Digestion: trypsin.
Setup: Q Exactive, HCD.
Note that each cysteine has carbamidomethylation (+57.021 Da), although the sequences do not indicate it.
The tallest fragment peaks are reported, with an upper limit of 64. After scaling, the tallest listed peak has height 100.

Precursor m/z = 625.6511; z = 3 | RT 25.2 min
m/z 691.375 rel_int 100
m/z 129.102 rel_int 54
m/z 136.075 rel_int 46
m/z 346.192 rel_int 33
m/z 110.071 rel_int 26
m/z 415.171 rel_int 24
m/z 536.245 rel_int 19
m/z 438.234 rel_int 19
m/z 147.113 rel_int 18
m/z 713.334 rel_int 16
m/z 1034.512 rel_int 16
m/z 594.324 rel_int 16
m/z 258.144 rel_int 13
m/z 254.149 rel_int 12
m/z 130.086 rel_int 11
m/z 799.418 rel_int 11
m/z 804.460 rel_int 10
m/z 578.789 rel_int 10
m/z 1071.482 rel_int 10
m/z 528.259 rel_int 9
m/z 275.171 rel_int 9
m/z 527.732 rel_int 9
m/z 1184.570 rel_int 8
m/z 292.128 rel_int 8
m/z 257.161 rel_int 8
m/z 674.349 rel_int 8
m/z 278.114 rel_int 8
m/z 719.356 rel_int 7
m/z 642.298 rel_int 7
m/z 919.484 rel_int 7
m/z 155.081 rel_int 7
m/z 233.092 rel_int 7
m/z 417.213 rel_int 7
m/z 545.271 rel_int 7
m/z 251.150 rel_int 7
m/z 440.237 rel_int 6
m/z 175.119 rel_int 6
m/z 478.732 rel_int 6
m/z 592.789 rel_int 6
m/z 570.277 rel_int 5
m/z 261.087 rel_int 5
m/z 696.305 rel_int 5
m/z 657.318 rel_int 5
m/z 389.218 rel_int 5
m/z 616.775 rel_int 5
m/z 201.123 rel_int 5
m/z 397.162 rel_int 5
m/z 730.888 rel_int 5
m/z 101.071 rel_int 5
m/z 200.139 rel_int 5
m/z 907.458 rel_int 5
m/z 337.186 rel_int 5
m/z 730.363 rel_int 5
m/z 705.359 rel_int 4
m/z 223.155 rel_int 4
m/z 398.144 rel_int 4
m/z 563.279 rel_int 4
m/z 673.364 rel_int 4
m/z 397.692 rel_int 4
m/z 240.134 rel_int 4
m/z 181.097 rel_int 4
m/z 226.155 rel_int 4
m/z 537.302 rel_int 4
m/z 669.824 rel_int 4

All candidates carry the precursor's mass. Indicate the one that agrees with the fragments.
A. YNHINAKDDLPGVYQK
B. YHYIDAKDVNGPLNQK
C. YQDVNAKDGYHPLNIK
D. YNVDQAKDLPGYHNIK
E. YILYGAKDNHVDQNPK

Candidate A. Matching the b and y ions to the spectrum gives 25 for A, 3 for B, 2 for C, 4 for D and 1 for E.

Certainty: 0.99
Annotated peaks: 147.113 -> y1, 275.171 -> y2, 438.234 -> y3, 537.302 -> y4, 594.324 -> y5, 691.375 -> y6, 346.192 -> y6^2, 804.460 -> y7, 919.484 -> y8, 1034.512 -> y9, 674.349 -> y12^2, 730.888 -> y13^2, 799.418 -> y14^2, 278.114 -> b2, 415.171 -> b3, 528.259 -> b4, 642.298 -> b5, 713.334 -> b6, 478.732 -> b8^2, 1071.482 -> b9, 536.245 -> b9^2, 1184.570 -> b10, 592.789 -> b10^2, 669.824 -> b12^2, 719.356 -> b13^2, 129.102 -> y1-H2O, 130.086 -> y1-NH3, 257.161 -> y2-H2O, 258.144 -> y2-NH3, 261.087 -> b2-NH3, 397.162 -> b3-H2O, 398.144 -> b3-NH3, 696.305 -> b6-NH3, 527.732 -> b9-NH3^2, 155.081 -> int. PG, 200.139 -> int. AK, 223.155 -> int. HI-CO, 251.150 -> int. HI, 254.149 -> int. PGV, 292.128 -> int. YQ, 417.213 -> int. PGVY, 545.271 -> int. PGVYQ, 101.071 -> Imm-Q, 110.071 -> Imm-H, 136.075 -> Imm-Y